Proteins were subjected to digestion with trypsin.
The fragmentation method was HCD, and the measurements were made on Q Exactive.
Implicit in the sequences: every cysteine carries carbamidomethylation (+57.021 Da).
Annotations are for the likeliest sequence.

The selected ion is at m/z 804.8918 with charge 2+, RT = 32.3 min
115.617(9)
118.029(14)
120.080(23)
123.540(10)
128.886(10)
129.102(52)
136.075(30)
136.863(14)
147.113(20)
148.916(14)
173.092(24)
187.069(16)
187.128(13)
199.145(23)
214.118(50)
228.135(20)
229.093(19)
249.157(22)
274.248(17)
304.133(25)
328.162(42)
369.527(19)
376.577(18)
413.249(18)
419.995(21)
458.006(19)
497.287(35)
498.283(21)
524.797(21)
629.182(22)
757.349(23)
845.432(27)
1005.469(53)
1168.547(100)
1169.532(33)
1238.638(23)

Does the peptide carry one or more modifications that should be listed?
No modifications to list.

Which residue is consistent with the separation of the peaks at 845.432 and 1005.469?
The interval measures 160.037 and matches cysteine (C) with carbamidomethylation, residue mass 160.031.

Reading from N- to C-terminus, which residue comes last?
K, lysine.

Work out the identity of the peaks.
147.113 y1
845.432 y7
1005.469 y8
214.118 b2
328.162 b3
129.102 y1-H2O
136.075 imm. Y

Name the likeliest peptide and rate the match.
VNNLYCEVNENIK (very high, 99%)

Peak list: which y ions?
y1, y7 and y8.

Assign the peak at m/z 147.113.
What appears at m/z 147.113 is y1, namely the last residue (K), charge 1+.

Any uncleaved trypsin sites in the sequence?
Zero missed sites.

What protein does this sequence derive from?
N-acetyl-gamma-glutamyl-phosphate reductase (argC, B0MCF8, Anaerostipes caccae), residues 206 to 218.